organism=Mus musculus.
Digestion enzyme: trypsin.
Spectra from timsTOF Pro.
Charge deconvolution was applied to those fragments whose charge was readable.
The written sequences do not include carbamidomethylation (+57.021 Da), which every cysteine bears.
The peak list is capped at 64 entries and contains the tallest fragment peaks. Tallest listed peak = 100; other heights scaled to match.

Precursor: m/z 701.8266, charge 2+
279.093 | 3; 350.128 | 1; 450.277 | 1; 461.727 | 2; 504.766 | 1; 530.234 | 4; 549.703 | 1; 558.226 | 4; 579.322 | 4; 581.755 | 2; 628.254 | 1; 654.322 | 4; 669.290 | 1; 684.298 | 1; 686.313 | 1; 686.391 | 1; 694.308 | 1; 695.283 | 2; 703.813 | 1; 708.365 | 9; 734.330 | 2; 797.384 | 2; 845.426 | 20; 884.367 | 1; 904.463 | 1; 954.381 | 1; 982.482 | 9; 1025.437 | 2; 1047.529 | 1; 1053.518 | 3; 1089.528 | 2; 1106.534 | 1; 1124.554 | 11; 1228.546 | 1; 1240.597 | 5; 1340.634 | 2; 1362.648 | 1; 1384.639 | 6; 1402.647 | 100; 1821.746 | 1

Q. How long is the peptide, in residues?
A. Residues: 11.

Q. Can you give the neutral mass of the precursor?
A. It is 1401.639 Da, since (m/z − 1.00728) × 2 gives that value.

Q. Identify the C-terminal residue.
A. That is arginine (R).

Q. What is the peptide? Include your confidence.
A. YDAAHHEEFKR
Match confidence: very high, 99%
Runners-up: nothing close

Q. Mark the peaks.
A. 279.093 [b2], 450.277 [y3], 530.234 [a5], 558.226 [b5], 579.322 [y4], 695.283 [b6], 708.365 [y5], 845.426 [y6], 982.482 [y7], 1053.518 [y8], 1106.534 [y9-H2O], 1124.554 [y9], 1228.546 [b10], 1402.647 [prec]

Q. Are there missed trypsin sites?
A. The missed-cleavage count is 1, with no cut after K10.

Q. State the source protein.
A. Nucleobindin-1 (Nucb1, Q02819), residues 167 to 177.

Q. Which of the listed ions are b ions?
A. b2, b5, b6 and b10.

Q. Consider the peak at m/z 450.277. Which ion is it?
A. The peak at m/z 450.277 comes from y3, that is, the last 3 residues (FKR), charge 1+.